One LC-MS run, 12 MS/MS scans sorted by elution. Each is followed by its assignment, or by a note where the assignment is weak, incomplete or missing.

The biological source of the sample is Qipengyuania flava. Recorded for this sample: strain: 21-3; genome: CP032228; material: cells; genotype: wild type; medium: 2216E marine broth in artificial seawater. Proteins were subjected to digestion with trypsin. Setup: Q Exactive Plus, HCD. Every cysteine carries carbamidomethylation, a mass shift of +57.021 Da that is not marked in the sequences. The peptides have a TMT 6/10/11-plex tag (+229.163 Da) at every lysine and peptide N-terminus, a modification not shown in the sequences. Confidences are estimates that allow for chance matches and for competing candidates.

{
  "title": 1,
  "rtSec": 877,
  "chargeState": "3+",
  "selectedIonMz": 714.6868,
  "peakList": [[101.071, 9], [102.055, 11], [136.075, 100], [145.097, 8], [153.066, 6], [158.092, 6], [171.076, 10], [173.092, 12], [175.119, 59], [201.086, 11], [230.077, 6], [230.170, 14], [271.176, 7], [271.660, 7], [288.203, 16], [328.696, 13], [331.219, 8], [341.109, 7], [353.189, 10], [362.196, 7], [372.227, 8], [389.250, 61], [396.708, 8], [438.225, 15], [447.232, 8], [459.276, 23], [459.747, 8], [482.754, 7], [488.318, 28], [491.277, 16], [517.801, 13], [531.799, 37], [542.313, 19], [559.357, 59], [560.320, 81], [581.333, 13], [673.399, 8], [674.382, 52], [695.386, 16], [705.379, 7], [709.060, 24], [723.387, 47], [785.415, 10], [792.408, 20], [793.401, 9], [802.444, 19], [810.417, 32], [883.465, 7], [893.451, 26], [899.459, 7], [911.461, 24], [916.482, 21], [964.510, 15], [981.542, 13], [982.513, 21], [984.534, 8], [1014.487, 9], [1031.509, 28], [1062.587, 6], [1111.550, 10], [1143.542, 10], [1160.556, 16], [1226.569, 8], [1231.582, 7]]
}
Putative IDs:
1. TQTYSTAEDNQN(+0.98)AVTIR, probability 98%
Explained intensity: 77%; Order not fixed by the main ion series: none
Fragment ions: {"immonium Y": 136.075, "b3": 560.320, "y3": 389.250, "y1": 175.119, "y5": 559.357, "y6": 674.382, "b4": 723.387, "b5": 810.417, "y4": 488.318, "y9": 1031.509, "b6-H2O": 893.451, "b6": 911.461, "b2": 459.276, "y8": 916.482, "b7": 982.513, "b5-H2O": 792.408, "b3-H2O": 542.313, "y7": 802.444, "y10": 1160.556, "y2": 288.203, "whole tag": 230.170, "int(TA)": 173.092, "int(AE)": 201.086, "immonium E": 102.055, "y7-NH3": 785.415, "y10-NH3": 1143.542, "b8": 1111.550, "y9-NH3": 1014.487, "immonium Q": 101.071, "b5-NH3": 793.401, "b9": 1226.569, "b1": 331.219, "int(TA-CO)": 145.097, "y3-NH3": 372.227, "y11": 1231.582, "y8-NH3": 899.459, "b4-H2O": 705.379, "y2-NH3": 271.176, "a6": 883.465, "y1-NH3": 158.092, "int(DN)": 230.077}

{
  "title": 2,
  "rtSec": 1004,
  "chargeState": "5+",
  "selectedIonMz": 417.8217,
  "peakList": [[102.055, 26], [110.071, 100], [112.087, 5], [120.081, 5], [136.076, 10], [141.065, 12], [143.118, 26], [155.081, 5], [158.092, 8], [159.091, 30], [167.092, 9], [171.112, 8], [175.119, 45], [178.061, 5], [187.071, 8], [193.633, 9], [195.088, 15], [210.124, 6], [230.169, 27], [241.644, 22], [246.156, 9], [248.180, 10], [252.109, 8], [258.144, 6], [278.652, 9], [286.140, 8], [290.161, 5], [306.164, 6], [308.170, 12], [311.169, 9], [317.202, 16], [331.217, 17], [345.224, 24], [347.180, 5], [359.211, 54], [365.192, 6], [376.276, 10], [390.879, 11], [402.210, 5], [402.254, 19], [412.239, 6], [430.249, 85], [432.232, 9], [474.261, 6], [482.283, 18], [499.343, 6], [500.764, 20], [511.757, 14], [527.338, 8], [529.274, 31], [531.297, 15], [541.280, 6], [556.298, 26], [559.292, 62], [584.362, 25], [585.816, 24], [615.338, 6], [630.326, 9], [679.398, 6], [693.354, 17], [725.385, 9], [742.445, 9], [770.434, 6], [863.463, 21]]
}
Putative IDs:
1. EAEAN(+0.98)GILGHGLHHPFR, probability 90%
Explained intensity: 72%; Order not fixed by the main ion series: N5-I7, G11-L12, P15-F16
Fragment ions: {"immonium H": 110.071, "b2": 430.249, "b3": 559.292, "b1": 359.211, "y1": 175.119, "y9++": 529.274, "whole tag": 230.169, "immonium E": 102.055, "int(GI-CO)": 143.118, "y4": 556.298, "y10++": 585.816, "y7": 863.463, "y8++": 500.764, "a2": 402.254, "y5": 693.354, "a1": 331.217, "a3": 531.297, "int(GH)": 195.088, "int(LGH)": 308.170, "y10+++": 390.879, "y7++": 432.232, "y4++": 278.652, "int(GH-CO)": 167.092, "b4": 630.326, "int(GHG)": 252.109, "y1-NH3": 158.092, "int(N(+0.98)GI)": 286.140, "int(AN(+0.98))": 187.071, "int(GI)": 171.112, "b3-H2O": 541.280, "b2-H2O": 412.239, "y3++": 210.124, "int(LGHG)": 365.192, "y14^5": 306.164, "immonium F": 120.081, "y3-NH3": 402.210, "y5++": 347.180, "immonium R-NH3": 112.087}

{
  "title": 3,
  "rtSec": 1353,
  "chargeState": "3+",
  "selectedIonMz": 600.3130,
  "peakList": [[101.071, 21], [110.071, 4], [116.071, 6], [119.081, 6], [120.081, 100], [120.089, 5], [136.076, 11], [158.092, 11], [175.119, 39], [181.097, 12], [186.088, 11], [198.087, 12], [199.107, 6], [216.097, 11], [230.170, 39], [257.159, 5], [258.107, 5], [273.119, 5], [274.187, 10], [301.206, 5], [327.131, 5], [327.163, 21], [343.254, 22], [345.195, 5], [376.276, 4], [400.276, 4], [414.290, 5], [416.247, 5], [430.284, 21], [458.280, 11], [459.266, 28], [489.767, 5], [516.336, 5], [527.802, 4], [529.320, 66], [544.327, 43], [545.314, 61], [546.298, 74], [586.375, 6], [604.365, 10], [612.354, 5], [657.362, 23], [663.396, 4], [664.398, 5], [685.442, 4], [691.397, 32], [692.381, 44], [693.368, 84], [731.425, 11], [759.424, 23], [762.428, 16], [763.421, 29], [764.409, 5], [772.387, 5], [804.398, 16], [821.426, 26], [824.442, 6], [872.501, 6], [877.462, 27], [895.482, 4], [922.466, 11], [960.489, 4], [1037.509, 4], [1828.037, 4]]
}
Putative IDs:
1. LSNFAN(+0.98)TQFSGQVR, probability 55%
2. LSN(+0.98)FANTQFSGQVR, probability 35%
Fragment ions (top candidate): {"immonium F": 120.081, "y6": 693.368, "y5": 546.298, "b3": 544.327, "y1": 175.119, "whole tag": 230.170, "b4": 691.397, "y4": 459.266, "b6": 877.462, "y7": 821.426, "b1": 343.254, "immonium Q": 101.071, "b2": 430.284, "b5": 762.428, "y7-NH3": 804.398, "y8": 922.466, "int(GQ)": 186.088, "y1-NH3": 158.092, "y2": 274.187, "y2-NH3": 257.159, "int(SGQ)": 273.119, "a3": 516.336, "y9": 1037.509, "b7-H2O": 960.489}

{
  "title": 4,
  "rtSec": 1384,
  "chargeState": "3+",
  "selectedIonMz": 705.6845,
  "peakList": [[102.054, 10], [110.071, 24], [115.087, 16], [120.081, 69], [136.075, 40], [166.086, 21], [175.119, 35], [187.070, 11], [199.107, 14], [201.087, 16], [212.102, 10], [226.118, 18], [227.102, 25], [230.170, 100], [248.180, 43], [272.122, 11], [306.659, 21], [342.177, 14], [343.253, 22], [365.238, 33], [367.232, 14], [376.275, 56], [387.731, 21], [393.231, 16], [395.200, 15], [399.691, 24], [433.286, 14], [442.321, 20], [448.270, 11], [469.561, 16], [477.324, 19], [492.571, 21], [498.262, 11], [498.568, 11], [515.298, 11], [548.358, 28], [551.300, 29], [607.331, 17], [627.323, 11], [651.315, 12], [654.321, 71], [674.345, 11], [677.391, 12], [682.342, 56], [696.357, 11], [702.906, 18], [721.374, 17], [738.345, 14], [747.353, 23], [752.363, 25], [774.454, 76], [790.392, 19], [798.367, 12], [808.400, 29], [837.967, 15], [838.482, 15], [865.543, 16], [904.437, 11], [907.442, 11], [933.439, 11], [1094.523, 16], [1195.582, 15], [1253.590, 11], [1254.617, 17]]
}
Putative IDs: no confident match

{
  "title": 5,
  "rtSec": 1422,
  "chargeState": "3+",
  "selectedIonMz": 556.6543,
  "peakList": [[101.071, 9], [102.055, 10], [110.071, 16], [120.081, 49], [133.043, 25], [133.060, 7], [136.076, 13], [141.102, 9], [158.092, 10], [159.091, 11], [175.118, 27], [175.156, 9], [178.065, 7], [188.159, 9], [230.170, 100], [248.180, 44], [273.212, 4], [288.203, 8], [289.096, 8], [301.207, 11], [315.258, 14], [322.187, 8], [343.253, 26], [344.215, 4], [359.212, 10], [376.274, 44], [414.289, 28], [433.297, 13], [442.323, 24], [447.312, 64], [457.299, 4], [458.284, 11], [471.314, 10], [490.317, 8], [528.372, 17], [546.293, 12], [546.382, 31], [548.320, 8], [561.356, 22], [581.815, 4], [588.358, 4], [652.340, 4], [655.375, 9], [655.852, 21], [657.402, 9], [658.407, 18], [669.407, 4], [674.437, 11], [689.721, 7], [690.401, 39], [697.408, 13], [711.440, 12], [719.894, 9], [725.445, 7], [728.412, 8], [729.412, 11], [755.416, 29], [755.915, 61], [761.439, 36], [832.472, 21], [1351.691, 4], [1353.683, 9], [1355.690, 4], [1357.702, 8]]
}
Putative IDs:
1. AIFEAACQVAK via the M+2 peak, probability 99%
Explained intensity: 47%; Order not fixed by the main ion series: none
Fragment ions: {"whole tag": 230.170, "y2": 447.312, "immonium F": 120.081, "y1": 376.274, "b4": 690.401, "b5": 761.439, "y3": 546.382, "b2": 414.289, "immonium C(cam)": 133.043, "b3": 561.356, "b6": 832.472, "y3-H2O": 528.372, "b1": 301.207, "y4": 674.437, "immonium E": 102.055, "immonium Q": 101.071, "a1": 273.212}

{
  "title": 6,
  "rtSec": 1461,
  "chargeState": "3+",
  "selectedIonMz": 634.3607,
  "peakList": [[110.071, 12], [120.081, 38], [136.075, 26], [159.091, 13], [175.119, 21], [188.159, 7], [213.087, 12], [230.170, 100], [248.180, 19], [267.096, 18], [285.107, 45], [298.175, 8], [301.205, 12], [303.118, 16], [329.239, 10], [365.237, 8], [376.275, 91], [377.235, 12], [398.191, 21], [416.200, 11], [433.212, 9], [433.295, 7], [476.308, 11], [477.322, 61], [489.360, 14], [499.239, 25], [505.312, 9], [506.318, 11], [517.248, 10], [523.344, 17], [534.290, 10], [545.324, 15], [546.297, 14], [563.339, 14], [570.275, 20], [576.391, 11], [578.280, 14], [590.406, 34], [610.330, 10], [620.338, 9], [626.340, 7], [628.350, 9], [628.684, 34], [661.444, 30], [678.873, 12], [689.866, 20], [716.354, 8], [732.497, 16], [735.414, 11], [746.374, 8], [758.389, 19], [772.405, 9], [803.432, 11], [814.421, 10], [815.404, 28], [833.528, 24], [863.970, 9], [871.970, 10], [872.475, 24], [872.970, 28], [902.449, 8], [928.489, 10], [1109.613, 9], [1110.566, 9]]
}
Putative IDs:
1. AIN(+0.98)GNDIVAASVLSGNR, probability 40%
2. AINGN(+0.98)DIVAASVLSGNR, probability 10%
Fragment ions (top candidate): {"whole tag": 230.170, "b6": 815.404, "y1": 175.119, "y5": 546.297, "b1": 301.205, "y8": 803.432, "b7": 928.489, "y4": 433.212}

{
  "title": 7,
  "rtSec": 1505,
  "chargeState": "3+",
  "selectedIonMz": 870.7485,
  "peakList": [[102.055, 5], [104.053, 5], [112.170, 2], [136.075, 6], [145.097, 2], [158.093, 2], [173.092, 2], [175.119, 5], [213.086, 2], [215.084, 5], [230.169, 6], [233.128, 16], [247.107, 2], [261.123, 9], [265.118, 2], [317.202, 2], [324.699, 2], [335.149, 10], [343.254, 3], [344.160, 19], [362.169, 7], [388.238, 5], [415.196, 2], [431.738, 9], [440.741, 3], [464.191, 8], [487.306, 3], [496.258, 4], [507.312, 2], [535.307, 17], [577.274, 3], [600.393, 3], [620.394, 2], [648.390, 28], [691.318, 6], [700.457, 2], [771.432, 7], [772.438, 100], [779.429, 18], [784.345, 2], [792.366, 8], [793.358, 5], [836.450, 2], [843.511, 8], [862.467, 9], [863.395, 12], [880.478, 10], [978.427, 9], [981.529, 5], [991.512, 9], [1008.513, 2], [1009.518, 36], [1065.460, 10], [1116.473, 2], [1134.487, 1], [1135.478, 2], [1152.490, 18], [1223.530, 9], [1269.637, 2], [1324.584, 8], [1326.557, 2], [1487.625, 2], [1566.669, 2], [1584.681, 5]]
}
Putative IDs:
1. SAFLMTEP(+15.99)YTASSDATNIECR via the M+1 peak, probability 90%
Explained intensity: 55%; Order not fixed by the main ion series: P8-Y9
Fragment ions: {"b7": 1009.518, "b4": 648.390, "b5": 779.429, "y10": 1152.490, "b3": 535.307, "y7": 863.395, "y9": 1065.460, "y2": 335.149, "b6": 880.478, "y11": 1223.530, "b7-H2O": 991.512, "y8": 978.427, "b6-H2O": 862.467, "y3": 464.191, "y12": 1324.584, "y6": 792.366, "whole tag": 230.169, "y5": 691.318, "immonium Y": 136.075, "immonium M": 104.053, "y1": 175.119, "b2": 388.238, "a7": 981.529, "immonium E": 102.055, "y4": 577.274, "a3": 507.312, "int(TA)": 173.092, "int(YT-H2O)": 247.107, "int(TA-CO)": 145.097, "int(YT)": 265.118, "b1": 317.202, "a4": 620.394, "y1-NH3": 158.093, "y10-H2O": 1134.487}

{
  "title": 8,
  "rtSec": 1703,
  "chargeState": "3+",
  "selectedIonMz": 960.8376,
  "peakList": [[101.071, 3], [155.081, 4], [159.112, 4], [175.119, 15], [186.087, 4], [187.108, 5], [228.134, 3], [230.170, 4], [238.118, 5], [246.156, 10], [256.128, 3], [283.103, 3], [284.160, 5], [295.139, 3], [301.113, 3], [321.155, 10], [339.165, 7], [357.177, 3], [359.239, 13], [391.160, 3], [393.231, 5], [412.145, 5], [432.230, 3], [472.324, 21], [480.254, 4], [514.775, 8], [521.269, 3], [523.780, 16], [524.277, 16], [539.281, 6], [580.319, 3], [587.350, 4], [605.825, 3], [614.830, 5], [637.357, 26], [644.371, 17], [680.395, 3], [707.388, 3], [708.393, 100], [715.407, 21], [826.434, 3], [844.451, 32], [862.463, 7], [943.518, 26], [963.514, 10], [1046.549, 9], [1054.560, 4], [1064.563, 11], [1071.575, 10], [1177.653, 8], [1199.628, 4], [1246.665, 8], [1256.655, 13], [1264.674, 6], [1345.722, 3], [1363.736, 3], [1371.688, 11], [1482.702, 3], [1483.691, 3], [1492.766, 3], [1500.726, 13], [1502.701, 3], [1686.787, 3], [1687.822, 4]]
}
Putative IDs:
1. YMLAP(+15.99)GTTLSVEDGQQVEAGDILAR via the M+1 peak, probability 90%
Explained intensity: 70%; Order not fixed by the main ion series: P5-V11
Fragment ions: {"b4": 708.393, "y8": 844.451, "y9": 943.518, "b3": 637.357, "y7": 715.407, "y4": 472.324, "y6": 644.371, "b2": 524.277, "y1": 175.119, "y3": 359.239, "y14": 1500.726, "y12": 1256.655, "y13": 1371.688, "y10": 1071.575, "y2": 246.156, "int(QVE-H2O)": 339.165, "b1": 393.231, "int(SV)": 187.108, "y5": 587.350, "whole tag": 230.170, "y10-NH3": 1054.560, "int(GQ)": 186.087, "int(SV-CO)": 159.112, "y11": 1199.628, "int(QVE)": 357.177, "y8-H2O": 826.434, "int(DGQ)": 301.113, "immonium Q": 101.071, "int(QV)": 228.134, "y14-NH3": 1483.691, "a4": 680.395, "y14-H2O": 1482.702}

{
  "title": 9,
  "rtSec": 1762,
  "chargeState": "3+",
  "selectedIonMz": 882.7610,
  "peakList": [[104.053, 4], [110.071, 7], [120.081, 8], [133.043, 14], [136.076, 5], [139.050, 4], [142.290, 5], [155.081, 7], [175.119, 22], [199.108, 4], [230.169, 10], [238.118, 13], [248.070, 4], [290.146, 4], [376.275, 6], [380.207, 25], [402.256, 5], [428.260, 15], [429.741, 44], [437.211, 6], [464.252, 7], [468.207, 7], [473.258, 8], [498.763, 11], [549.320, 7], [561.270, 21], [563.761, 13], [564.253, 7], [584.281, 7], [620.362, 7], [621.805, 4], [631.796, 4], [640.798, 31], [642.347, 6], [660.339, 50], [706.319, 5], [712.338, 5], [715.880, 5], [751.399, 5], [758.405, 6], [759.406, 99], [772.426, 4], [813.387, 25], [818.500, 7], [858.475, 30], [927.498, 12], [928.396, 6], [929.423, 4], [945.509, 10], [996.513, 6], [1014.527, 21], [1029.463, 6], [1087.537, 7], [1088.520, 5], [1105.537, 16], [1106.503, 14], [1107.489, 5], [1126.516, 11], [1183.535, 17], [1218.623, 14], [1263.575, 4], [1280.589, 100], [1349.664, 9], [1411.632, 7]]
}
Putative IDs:
1. DTDVVVSCLM(+15.99)PGPTDTQFFDR via the M+1 peak, probability 90%
Explained intensity: 66%; Order not fixed by the main ion series: D1-D3, T14-D15
Fragment ions: {"y11": 1280.589, "b5": 759.406, "b4": 660.339, "y11++": 640.798, "b6": 858.475, "y6": 813.387, "y1": 175.119, "b3": 561.270, "y10": 1183.535, "b8": 1105.537, "immonium C(cam)": 133.043, "b9": 1218.623, "y9++": 563.761, "b7-H2O": 927.498, "y9": 1126.516, "whole tag": 230.169, "b7": 945.509, "immonium F": 120.081, "y4": 584.281, "b8-H2O": 1087.537, "int(PGPTD)": 468.207, "int(PG)": 155.081, "y8": 1029.463, "y3": 437.211, "y5": 712.338, "immonium M": 104.053, "int(SC)": 248.070, "y2": 290.146, "y11-H2O++": 631.796, "int(PT)": 199.108}

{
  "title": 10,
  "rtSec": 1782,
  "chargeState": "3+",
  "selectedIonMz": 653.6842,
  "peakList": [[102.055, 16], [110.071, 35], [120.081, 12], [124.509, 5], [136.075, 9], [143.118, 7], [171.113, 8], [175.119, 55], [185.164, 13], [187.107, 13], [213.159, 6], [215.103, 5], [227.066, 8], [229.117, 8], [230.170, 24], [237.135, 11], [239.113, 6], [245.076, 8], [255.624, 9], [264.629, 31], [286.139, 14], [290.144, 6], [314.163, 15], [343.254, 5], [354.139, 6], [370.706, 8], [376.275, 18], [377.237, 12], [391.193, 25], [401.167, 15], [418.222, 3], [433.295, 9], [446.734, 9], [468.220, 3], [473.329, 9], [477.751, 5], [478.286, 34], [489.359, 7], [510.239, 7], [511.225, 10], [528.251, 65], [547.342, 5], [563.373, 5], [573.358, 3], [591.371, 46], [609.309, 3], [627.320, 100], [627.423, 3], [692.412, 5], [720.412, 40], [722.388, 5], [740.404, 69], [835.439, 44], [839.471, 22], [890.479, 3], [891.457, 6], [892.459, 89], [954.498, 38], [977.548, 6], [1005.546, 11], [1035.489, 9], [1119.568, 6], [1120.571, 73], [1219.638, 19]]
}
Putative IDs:
1. FTLEN(+0.98)GLDVIVHTDR, probability 99%
Explained intensity: 91%; Order not fixed by the main ion series: none
Fragment ions: {"y5": 627.320, "b6": 892.459, "b8": 1120.571, "y6": 740.404, "y4": 528.251, "y1": 175.119, "b3": 591.371, "b5": 835.439, "b4": 720.412, "y8": 954.498, "immonium H": 110.071, "b2": 478.286, "y4++": 264.629, "y3": 391.193, "whole tag": 230.170, "y7": 839.471, "b9": 1219.638, "immonium E": 102.055, "y5++": 314.163, "int(N(+0.98)GLD)": 401.167, "int(N(+0.98)GL)": 286.139, "int(VI-CO)": 185.164, "int(DV-CO)": 187.107, "immonium F": 120.081, "b1": 377.237, "int(VH)": 237.135, "b7": 1005.546, "y4-NH3": 511.225, "y4-H2O++": 255.624, "int(LD)": 229.117, "int(GL)": 171.113, "int(EN(+0.98))": 245.076, "y6++": 370.706, "int(EN(+0.98)-H2O)": 227.066, "int(GL-CO)": 143.118, "y4-H2O": 510.239, "y2": 290.144, "int(VI)": 213.159, "int(HTD)": 354.139, "int(HT)": 239.113, "a7": 977.548, "a4": 692.412, "a3": 563.373, "int(DV)": 215.103, "y8++": 477.751, "y6-H2O": 722.388, "b3-H2O": 573.358, "y5-H2O": 609.309}

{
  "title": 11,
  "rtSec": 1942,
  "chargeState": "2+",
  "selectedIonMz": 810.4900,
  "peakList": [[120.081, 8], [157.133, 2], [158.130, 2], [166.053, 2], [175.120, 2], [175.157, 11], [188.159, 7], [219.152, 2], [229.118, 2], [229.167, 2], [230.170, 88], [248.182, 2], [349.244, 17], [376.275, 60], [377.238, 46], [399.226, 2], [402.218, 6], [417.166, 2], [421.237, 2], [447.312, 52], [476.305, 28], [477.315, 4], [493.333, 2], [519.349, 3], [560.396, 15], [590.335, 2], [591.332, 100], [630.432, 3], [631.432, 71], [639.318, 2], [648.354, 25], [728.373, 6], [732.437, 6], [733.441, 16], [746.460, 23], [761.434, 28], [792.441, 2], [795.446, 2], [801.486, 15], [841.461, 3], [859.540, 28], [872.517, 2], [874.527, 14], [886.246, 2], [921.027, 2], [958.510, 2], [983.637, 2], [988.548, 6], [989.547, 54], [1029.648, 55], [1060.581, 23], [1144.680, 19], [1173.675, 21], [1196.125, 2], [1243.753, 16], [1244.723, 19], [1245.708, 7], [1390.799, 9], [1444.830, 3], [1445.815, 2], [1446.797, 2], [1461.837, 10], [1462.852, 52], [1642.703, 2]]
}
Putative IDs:
1. FVN(+0.98)GILDAIAK, probability 99%
Explained intensity: 80%; Order not fixed by the main ion series: none
Fragment ions: {"b3": 591.332, "whole tag": 230.170, "y4": 631.432, "y1": 376.275, "y8": 1029.648, "b7": 989.547, "y2": 447.312, "b1": 377.238, "b5": 761.434, "y6": 859.540, "b2": 476.305, "b4": 648.354, "b8": 1060.581, "y5": 746.460, "b9": 1173.675, "y9": 1144.680, "a1": 349.244, "a5": 733.441, "y10": 1243.753, "precursor-H2O++": 801.486, "y3": 560.396, "b6": 874.527, "immonium F": 120.081, "int(LD)": 229.118, "int(N(+0.98)GIL)": 399.226}

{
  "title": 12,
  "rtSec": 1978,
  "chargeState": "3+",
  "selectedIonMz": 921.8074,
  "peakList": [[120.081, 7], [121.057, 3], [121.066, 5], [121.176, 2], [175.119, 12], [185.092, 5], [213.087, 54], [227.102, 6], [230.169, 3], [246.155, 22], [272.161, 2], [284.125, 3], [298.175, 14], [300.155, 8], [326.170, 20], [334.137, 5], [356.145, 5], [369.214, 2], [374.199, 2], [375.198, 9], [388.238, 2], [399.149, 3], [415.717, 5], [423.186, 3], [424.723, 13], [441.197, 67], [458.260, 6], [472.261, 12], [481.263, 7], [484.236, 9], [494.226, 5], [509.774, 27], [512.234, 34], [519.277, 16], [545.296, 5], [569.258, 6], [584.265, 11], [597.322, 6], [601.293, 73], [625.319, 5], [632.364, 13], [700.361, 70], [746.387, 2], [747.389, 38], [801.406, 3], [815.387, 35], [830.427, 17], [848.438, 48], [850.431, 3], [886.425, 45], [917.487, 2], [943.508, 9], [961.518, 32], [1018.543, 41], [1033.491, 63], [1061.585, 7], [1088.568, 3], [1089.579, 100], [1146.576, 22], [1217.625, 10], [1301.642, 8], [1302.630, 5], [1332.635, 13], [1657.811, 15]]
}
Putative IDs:
1. SAMLDTIGAP(+15.99)DIDALFADVPEEAR via the M+1 peak, probability 90%
Explained intensity: 75%; Order not fixed by the main ion series: S1-A2, P10-I12, D13-A14, P20-E21
Fragment ions: {"b9": 1089.579, "y5": 601.293, "y6": 700.361, "int(DVPE)": 441.197, "y9": 1033.491, "b6": 848.438, "y8": 886.425, "b8": 1018.543, "b5": 747.389, "y7": 815.387, "b7": 961.518, "y2": 246.155, "y10": 1146.576, "int(VPE)": 326.170, "b6-H2O": 830.427, "b3": 519.277, "y12": 1332.635, "b4": 632.364, "y1": 175.119, "y5-NH3": 584.265, "y3": 375.198, "b7-H2O": 943.508, "int(IDA)": 300.155, "a9": 1061.585, "immonium F": 120.081, "int(PE)": 227.102, "int(AP(+15.99))": 185.092, "int(PEE)": 356.145, "int(FAD)": 334.137, "whole tag": 230.169, "b2": 388.238, "int(TIG)": 272.161}